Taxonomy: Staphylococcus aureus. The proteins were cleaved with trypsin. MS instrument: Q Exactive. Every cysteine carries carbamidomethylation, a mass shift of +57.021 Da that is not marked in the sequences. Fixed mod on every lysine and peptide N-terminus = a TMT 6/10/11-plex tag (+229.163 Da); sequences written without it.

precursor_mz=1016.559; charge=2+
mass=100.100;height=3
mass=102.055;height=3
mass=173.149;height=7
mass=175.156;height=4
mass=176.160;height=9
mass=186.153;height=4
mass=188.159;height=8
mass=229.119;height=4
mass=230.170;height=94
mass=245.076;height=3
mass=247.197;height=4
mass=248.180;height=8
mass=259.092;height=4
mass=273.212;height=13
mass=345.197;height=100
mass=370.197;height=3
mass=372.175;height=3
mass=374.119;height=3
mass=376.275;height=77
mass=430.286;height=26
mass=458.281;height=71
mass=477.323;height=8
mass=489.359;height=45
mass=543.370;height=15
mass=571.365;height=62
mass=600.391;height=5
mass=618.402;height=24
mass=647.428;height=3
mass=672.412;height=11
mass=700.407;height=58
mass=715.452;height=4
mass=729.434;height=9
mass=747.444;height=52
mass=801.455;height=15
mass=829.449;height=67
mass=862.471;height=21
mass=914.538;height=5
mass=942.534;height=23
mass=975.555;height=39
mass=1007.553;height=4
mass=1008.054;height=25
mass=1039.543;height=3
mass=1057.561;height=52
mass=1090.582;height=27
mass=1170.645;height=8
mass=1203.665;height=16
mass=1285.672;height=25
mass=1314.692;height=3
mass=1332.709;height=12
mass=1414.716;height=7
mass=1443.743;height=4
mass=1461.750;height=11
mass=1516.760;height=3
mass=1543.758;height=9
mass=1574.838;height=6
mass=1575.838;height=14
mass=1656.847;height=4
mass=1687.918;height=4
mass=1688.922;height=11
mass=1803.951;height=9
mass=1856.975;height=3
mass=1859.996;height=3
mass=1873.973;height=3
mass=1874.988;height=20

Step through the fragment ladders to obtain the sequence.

Precursor m/z = 1016.559, charge = 2+, neutral mass = 2031.103 Da.

The y series goes from the C-terminus, and its starting value is water plus a proton (19.018):
y1 376.275: +357.257 = K(+229.16)
y2 489.359: +113.084 = L/I
y3 618.402: +129.043 = E
y4 747.444: +129.042 = E
y5 862.471: +115.027 = D
y6 975.555: +113.084 = L/I
y7 1090.582: +115.027 = D
y8 1203.665: +113.083 = L/I
y9 1332.709: +129.044 = E
y10 1461.750: +129.041 = E
y11 1574.838: +113.088 = L/I
y12 1687.918: +113.080 = L/I
MH+ minus the last y ion: 344.19 = D with the terminal +229.16

b series, read from the N-terminus, starting from a proton (1.007):
b1 345.197: +344.190 = D with the terminal +229.16
b2 458.281: +113.084 = L/I
b3 571.365: +113.084 = L/I
b4 700.407: +129.042 = E
b5 829.449: +129.042 = E
b6 942.534: +113.085 = L/I
b7 1057.561: +115.027 = D
b8 1170.645: +113.084 = L/I
b9 1285.672: +115.027 = D
b10 1414.716: +129.044 = E
b11 1543.758: +129.042 = E
b12 1656.847: +113.089 = L/I
Last b ion to MH+ minus water: 357.25 = K(+229.16)

Calculated mass 2031.103 Da; matched peptide DLLEEIDLDEELK. Caveat: nothing in these steps tells L from I.

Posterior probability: 99%
Fragment ions: y1+ = 376.275 | y2+ = 489.359 | y3+ = 618.402 | y4+ = 747.444 | y5+ = 862.471 | y6+ = 975.555 | y7+ = 1090.582 | y8+ = 1203.665 | y9+ = 1332.709 | y10+ = 1461.750 | y11+ = 1574.838 | y12+ = 1687.918 | b1+ = 345.197 | b2+ = 458.281 | b3+ = 571.365 | b4+ = 700.407 | b5+ = 829.449 | b6+ = 942.534 | b7+ = 1057.561 | b8+ = 1170.645 | b9+ = 1285.672 | b10+ = 1414.716 | b11+ = 1543.758 | b12+ = 1656.847 | y3-H2O+ = 600.391 | y4-H2O+ = 729.434 | y9-H2O+ = 1314.692 | y10-H2O+ = 1443.743 | b7-H2O+ = 1039.543 | a2+ = 430.286 | a3+ = 543.370 | a4+ = 672.412 | a5+ = 801.455 | a6+ = 914.538 | prec-H2O++ = 1007.553 | ID internal = 229.119 | DE internal = 245.076 | EE internal = 259.092 | LEE internal = 372.175 | DEE internal = 374.119 | Imm-E = 102.055 | tag ion = 230.170